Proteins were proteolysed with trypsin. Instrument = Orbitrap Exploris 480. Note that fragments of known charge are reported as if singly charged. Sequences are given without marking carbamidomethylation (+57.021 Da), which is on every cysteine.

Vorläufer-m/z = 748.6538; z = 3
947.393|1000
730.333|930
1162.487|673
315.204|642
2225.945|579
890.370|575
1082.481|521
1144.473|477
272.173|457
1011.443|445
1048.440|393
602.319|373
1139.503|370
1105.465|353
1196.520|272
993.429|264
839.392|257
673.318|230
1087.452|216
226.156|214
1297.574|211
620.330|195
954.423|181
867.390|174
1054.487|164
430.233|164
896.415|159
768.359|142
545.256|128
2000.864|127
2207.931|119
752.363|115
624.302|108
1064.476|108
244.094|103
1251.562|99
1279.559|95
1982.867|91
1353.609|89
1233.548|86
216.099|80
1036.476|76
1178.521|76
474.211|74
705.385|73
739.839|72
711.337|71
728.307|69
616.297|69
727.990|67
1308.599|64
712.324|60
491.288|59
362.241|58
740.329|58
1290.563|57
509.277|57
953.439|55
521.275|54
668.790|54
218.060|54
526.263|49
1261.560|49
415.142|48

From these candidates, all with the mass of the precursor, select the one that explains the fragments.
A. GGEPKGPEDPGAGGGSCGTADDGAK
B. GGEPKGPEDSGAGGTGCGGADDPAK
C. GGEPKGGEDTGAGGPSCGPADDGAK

B. Totals of matched b and y ions: 5 for A, 22 for B and 7 for C.

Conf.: confident
Peak labels: {"a_3": 216.099, "internal-GC": 218.060, "internal-PK": 226.156, "b_3": 244.094, "y_3": 315.204, "y_4": 430.233, "internal-PKGPE": 509.277, "b_6": 526.263, "y_5": 545.256, "y_6": 616.297, "internal-PKGPED": 624.302, "b_16-H2O++": 668.790, "y_7": 673.318, "y_8-H2O": 712.324, "y_8": 730.333, "b_8": 752.363, "a_9": 839.392, "b_9": 867.390, "y_9": 890.370, "y_10": 947.393, "b_10": 954.423, "b_11-H2O": 993.429, "b_11": 1011.443, "y_11": 1048.440, "a_12": 1054.487, "b_12-H2O": 1064.476, "b_12": 1082.481, "y_12-H2O": 1087.452, "y_12": 1105.465, "b_13": 1139.503, "y_13-H2O": 1144.473, "y_13": 1162.487, "b_14-H2O": 1178.521, "b_14": 1196.520, "b_15-H2O": 1279.559, "b_15": 1297.574, "y_22-H2O": 1982.867, "y_22": 2000.864}